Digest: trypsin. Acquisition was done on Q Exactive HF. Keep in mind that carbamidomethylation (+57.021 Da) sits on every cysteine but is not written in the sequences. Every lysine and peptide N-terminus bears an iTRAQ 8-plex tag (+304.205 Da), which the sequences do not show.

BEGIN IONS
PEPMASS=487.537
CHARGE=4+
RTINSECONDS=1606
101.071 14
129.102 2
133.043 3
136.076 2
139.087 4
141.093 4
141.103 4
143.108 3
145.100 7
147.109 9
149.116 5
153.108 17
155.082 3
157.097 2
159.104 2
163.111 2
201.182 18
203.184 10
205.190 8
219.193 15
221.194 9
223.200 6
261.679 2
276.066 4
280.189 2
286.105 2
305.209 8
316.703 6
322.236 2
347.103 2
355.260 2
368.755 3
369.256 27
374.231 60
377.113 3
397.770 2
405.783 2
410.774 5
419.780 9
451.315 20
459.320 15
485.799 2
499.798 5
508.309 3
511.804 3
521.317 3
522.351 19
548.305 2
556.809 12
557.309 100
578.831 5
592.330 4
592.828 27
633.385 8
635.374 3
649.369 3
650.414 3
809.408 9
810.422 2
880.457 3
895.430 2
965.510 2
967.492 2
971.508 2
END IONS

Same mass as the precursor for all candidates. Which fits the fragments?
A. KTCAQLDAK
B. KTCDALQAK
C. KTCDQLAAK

B. Counting the matched b and y ions gives 6 for A, 10 for B and 7 for C.

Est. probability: 0.99
Ions assigned:
* 101.071 = Q immonium
* 133.043 = C(cam) immonium
* 261.679 = y2^2
* 305.209 = cleaved tag
* 347.103 = int(CDA)
* 369.256 = b1^2
* 377.113 = int(TCD)
* 410.774 = b2-H2O^2
* 419.780 = b2^2
* 451.315 = y1
* 499.798 = b3^2
* 522.351 = y2
* 548.305 = b4-H2O^2
* 557.309 = b4^2
* 592.828 = b5^2
* 633.385 = y3-NH3
* 649.369 = b6^2
* 650.414 = y3